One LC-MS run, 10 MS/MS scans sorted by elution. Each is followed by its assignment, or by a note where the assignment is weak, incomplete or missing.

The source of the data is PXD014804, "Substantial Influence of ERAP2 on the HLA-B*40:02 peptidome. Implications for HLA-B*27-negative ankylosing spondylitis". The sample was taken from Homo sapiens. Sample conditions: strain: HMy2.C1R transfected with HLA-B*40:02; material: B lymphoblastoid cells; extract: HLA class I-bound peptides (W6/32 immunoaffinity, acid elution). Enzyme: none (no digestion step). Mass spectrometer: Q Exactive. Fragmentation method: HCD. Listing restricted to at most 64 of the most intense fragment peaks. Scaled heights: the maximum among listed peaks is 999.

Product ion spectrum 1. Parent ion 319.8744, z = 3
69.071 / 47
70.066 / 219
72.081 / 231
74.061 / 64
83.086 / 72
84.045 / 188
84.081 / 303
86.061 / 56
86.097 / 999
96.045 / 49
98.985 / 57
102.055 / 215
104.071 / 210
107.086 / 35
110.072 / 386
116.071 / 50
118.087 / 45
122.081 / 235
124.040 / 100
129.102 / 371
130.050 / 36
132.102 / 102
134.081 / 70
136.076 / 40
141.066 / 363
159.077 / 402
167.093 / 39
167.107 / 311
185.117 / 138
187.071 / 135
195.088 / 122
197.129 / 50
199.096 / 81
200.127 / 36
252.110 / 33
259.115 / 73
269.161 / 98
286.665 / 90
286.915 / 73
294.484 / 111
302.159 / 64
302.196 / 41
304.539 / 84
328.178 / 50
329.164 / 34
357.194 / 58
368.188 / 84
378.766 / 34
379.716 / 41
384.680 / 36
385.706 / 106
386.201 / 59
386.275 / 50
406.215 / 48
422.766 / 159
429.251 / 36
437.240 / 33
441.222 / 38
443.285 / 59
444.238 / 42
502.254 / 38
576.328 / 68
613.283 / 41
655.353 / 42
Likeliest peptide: GEKALKKAI
Match confidence: 65%
Alternative assignments: none of these, probability 35%
Peak labels: imm(E-H2O) at 84.045, imm(K-NH3) at 84.081, imm(L/I) at 86.097, imm(E) at 102.055, y1 at 132.102, a2 at 159.077, b2 at 187.071, b4-H2O at 368.188, b4 at 386.201, y7²⁺ at 386.275

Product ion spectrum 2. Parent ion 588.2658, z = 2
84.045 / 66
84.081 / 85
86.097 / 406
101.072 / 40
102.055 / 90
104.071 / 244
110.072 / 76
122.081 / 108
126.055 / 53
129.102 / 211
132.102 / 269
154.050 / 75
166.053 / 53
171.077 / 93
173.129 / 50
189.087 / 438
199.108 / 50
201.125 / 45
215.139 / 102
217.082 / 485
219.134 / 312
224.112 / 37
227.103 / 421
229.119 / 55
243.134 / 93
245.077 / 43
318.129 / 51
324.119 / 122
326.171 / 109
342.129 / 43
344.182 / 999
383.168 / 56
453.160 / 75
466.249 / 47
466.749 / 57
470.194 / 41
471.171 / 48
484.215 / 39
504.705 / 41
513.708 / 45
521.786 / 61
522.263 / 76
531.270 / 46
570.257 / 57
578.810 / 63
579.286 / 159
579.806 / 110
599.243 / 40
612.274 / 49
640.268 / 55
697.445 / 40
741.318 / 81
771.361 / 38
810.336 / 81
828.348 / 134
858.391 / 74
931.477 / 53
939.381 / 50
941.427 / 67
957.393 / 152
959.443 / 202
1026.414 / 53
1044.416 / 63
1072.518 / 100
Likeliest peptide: SETSGHTQESL
Match confidence: 90%
PTMs: none
Formula: C46H74N14O22
Peak labels: imm(E-H2O) at 84.045, imm(L/I) at 86.097, imm(Q) at 101.072, imm(E) at 102.055, imm(H) at 110.072, y1 at 132.102, a2 at 189.087, y2-H2O at 201.125, b2 at 217.082, y2 at 219.134, b3 at 318.129, internal-TSGH at 383.168, b9-H2O²⁺ at 470.194, b10-H2O²⁺ at 513.708, b6 at 599.243, y7 at 771.361, b8-H2O at 810.336, b8 at 828.348, y8 at 858.391, b9-H2O at 939.381, y9-H2O at 941.427, b9 at 957.393, y9 at 959.443, b10-H2O at 1026.414, b10 at 1044.416

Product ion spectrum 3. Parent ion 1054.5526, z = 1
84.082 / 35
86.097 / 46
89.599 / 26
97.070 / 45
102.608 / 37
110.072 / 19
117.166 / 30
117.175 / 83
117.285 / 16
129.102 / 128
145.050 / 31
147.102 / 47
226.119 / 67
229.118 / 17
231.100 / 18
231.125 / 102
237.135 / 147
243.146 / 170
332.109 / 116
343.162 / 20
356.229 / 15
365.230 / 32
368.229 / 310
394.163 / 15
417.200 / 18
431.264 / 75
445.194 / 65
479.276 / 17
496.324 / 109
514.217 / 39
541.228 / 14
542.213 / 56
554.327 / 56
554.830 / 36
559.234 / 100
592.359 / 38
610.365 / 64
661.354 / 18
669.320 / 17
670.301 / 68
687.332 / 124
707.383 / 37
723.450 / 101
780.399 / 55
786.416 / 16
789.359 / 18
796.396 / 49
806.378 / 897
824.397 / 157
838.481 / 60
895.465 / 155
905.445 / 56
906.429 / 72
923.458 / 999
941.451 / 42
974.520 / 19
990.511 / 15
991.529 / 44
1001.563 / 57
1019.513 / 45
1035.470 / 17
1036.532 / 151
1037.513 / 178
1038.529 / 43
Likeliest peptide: SEDLNKHVL
Match confidence: 99%
PTMs: none
Formula: C45H75N13O16
Peak labels: imm(K-NH3) at 84.082, imm(L/I) at 86.097, imm(H) at 110.072, internal-DL at 229.118, internal-HV at 237.135, internal-NK at 243.146, b3 at 332.109, internal-DLN at 343.162, internal-LNK at 356.229, internal-KHV at 365.230, y3 at 368.229, a4 at 417.200, b4 at 445.194, internal-NKHV at 479.276, y4 at 496.324, b5-H2O at 541.228, b5-NH3 at 542.213, b5 at 559.234, y5 at 610.365, b6-H2O at 669.320, b6-NH3 at 670.301, b6 at 687.332, y6 at 723.450, a7 at 796.396, b7-H2O at 806.378, b7 at 824.397, y7 at 838.481, a8 at 895.465, b8-H2O at 905.445, b8-NH3 at 906.429, b8 at 923.458, parent-H2O at 1036.532, parent-NH3 at 1037.513

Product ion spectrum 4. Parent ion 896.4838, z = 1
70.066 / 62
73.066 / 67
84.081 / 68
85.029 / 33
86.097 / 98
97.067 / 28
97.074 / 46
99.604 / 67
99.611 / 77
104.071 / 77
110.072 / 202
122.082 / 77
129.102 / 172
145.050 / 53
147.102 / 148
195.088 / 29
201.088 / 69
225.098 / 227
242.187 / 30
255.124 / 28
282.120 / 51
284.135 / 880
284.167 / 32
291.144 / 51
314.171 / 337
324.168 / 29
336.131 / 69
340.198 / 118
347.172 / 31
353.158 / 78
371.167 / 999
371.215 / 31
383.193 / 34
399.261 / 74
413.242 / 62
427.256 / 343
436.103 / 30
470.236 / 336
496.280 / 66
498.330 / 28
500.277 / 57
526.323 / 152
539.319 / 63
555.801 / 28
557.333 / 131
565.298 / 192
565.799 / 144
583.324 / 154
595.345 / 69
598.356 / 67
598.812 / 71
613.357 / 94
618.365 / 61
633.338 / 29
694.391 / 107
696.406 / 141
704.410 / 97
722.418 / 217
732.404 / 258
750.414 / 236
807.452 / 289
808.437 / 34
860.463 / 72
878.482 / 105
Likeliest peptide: AELLVSHGA
Match confidence: 99%
PTMs: none
Formula: C39H65N11O13
Peak labels: imm(L/I) at 86.097, imm(H) at 110.072, internal-HG at 195.088, b2 at 201.088, internal-SH at 225.098, internal-SHG at 282.120, y3 at 284.135, b3 at 314.171, internal-VSH at 324.168, y4-H2O at 353.158, y4 at 371.167, a4 at 399.261, b4 at 427.256, y5 at 470.236, a5 at 498.330, b5 at 526.323, y6 at 583.324, b6-H2O at 595.345, b6 at 613.357, y7 at 696.406, a7 at 722.418, b7-H2O at 732.404, b7 at 750.414

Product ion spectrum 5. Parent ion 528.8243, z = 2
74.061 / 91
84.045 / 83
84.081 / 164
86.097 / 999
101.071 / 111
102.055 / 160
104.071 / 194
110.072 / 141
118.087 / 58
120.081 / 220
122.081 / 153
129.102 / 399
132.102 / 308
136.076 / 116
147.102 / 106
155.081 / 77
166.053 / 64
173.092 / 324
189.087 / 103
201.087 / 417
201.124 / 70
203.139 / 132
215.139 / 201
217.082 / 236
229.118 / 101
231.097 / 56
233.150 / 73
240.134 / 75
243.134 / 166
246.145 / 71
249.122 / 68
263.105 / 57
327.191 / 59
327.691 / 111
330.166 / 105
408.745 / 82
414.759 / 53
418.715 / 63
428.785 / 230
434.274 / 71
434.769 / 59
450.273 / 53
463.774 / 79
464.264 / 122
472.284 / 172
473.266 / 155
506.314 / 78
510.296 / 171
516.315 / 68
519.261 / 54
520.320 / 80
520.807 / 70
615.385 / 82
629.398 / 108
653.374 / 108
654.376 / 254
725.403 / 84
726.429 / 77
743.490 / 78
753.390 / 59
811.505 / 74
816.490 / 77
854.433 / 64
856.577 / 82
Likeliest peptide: AELKKQLNL
Match confidence: 99%
PTMs: none
Formula: C47H85N13O14
Peak labels: imm(E-H2O) at 84.045, imm(K-NH3) at 84.081, imm(L/I) at 86.097, imm(Q) at 101.071, imm(E) at 102.055, y1 at 132.102, a2 at 173.092, b2 at 201.087, y2-NH3 at 229.118, y2 at 246.145, y7²⁺ at 428.785, parent-NH3²⁺ at 520.320, y5 at 615.385, b7 at 811.505

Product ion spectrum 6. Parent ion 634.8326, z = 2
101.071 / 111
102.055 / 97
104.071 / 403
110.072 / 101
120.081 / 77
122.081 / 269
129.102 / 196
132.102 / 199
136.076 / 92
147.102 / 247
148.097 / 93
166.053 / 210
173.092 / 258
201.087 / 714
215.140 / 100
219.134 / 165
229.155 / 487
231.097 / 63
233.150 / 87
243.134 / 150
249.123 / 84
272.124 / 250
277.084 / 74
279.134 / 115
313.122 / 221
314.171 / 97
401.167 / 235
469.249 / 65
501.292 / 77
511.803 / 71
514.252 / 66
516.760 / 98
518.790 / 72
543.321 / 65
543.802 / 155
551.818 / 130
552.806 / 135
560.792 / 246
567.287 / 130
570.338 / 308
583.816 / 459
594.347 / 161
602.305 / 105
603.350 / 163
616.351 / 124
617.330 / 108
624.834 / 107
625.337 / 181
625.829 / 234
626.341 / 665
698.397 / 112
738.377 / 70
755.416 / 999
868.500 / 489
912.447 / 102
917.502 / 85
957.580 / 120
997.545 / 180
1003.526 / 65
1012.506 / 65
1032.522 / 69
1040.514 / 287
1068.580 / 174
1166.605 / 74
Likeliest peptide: AEAELGQGRQPL
Match confidence: 99%
PTMs: none
Formula: C53H89N17O19
Peak labels: imm(Q) at 101.071, imm(E) at 102.055, y1 at 132.102, a2 at 173.092, b2 at 201.087, internal-EL-CO at 215.140, y2 at 229.155, internal-EL at 243.134, b3 at 272.124, internal-AEL at 314.171, b4 at 401.167, b5 at 514.252, y5 at 570.338, parent-H2O²⁺ at 625.829, y6 at 698.397, y7 at 755.416, y8 at 868.500, b9 at 912.447, y9 at 997.545, b10 at 1040.514, y10 at 1068.580

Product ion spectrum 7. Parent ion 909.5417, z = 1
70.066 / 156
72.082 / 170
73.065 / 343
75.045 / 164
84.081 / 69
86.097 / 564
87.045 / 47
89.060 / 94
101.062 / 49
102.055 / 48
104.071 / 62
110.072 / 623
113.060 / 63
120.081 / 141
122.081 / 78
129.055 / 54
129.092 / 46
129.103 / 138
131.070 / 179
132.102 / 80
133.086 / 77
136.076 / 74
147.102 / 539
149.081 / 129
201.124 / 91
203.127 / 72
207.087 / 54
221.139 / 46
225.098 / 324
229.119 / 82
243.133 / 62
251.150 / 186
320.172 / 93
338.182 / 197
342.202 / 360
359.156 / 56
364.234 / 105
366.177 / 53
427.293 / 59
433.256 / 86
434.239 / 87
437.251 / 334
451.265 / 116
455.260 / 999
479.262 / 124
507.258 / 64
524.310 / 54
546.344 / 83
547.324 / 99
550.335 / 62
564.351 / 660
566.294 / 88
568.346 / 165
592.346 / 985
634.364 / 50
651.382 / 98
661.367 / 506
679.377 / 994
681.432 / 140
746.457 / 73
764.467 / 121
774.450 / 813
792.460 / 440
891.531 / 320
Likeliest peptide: IDILHSIV
Match confidence: 99%
PTMs: none
Formula: C42H72N10O12
Peak labels: imm(V) at 72.082, imm(L/I) at 86.097, imm(H) at 110.072, a2 at 201.124, internal-HS-H2O at 207.087, internal-HS at 225.098, b2 at 229.119, internal-LH at 251.150, internal-LHS-H2O at 320.172, internal-LHS at 338.182, b3 at 342.202, internal-ILH at 364.234, y4-H2O at 437.251, internal-ILHS at 451.265, y4 at 455.260, internal-DILH at 479.262, y5-H2O at 550.335, a5 at 564.351, y5 at 568.346, b5 at 592.346, a6 at 651.382, b6-H2O at 661.367, b6 at 679.377, y6 at 681.432, a7 at 764.467, b7-H2O at 774.450, b7 at 792.460, parent-H2O at 891.531

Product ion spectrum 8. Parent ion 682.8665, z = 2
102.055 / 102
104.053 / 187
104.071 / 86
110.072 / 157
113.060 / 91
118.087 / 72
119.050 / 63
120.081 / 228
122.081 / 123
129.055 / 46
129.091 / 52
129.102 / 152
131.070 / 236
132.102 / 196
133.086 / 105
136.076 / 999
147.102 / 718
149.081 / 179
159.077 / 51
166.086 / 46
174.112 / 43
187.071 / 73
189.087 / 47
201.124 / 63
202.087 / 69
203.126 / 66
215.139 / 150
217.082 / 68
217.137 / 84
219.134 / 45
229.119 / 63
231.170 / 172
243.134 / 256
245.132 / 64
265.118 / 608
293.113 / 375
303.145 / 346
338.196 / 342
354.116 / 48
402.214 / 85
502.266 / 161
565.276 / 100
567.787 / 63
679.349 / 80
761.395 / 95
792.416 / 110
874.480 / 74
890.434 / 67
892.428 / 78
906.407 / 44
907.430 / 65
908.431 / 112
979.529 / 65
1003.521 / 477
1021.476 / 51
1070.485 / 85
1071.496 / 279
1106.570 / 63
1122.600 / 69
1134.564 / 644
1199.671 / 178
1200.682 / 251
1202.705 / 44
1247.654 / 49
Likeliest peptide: IEYARQLEMIV
Match confidence: 99%
PTMs: none
Formula: C61H101N15O18S
Peak labels: imm(E) at 102.055, imm(M) at 104.053, y1 at 118.087, imm(Y) at 136.076, a2 at 215.139, y2 at 231.170, b2 at 243.134, b8²⁺ at 502.266, b9²⁺ at 567.787, b6 at 761.395, b7 at 874.480, b8 at 1003.521, a9 at 1106.570, y9 at 1122.600, b9 at 1134.564, b10 at 1247.654

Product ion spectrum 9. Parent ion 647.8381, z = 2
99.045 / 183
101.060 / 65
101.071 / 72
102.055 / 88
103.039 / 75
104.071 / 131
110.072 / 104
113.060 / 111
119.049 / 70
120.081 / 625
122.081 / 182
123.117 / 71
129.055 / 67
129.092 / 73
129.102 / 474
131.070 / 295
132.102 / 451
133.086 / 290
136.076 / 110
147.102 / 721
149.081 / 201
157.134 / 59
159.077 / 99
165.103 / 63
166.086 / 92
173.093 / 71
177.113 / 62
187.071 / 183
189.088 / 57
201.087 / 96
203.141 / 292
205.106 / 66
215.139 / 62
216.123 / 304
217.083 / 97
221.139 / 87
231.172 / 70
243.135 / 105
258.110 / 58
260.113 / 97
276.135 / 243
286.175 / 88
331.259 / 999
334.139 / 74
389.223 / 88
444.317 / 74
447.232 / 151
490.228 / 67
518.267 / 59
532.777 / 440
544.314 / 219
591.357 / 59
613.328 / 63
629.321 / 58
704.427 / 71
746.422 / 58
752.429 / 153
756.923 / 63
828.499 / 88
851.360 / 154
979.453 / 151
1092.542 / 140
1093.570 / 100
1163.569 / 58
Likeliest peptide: GEFQELM(ox)KLAL
Match confidence: 99%
PTMs: oxidation on M7
Formula: C58H95N13O18S
Peak labels: imm(Q) at 101.071, imm(E) at 102.055, imm(F) at 120.081, y1 at 132.102, a2 at 159.077, b2 at 187.071, y2 at 203.141, b3 at 334.139, internal-LM(ox)K at 389.223, y4 at 444.317, b8²⁺ at 490.228, internal-ELM(ox)K at 518.267, y5 at 591.357, y6 at 704.427, b7 at 851.360, b8 at 979.453, b9 at 1092.542, b10 at 1163.569

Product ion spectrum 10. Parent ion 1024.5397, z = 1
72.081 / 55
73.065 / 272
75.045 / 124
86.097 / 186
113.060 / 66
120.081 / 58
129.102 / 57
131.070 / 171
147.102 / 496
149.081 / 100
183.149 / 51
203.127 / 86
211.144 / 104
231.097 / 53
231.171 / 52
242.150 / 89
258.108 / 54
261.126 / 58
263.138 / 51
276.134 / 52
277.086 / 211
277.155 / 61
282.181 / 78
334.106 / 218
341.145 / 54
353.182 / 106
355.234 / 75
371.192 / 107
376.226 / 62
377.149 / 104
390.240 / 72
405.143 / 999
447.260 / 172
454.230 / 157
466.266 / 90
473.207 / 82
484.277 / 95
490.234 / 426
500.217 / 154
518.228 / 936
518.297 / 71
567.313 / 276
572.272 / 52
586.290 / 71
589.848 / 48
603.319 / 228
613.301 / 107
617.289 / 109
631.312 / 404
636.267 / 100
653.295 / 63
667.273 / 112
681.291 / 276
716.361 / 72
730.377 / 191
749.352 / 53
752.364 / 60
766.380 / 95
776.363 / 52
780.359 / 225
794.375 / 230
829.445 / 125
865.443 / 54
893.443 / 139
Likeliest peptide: M(ox)EGAIIYVI
Match confidence: 99%
PTMs: oxidation on M1
Formula: C47H77N9O14S
Peak labels: imm(V) at 72.081, imm(L/I) at 86.097, y2 at 231.171, internal-GAI at 242.150, internal-EGA at 258.108, b2 at 277.086, b3 at 334.106, b4-CH4SO at 341.145, internal-GAII at 355.234, internal-EGAI at 371.192, y3-H2O at 376.226, a4 at 377.149, internal-IIY at 390.240, b4 at 405.143, b5-CH4SO at 454.230, a5 at 490.234, b5-H2O at 500.217, b5 at 518.228, b6-CH4SO at 567.313, a6 at 603.319, b6-H2O at 613.301, b6 at 631.312, b7-CH4SO at 730.377, a7 at 766.380, b7-H2O at 776.363, b7 at 794.375, b8-CH4SO at 829.445, a8 at 865.443, b8 at 893.443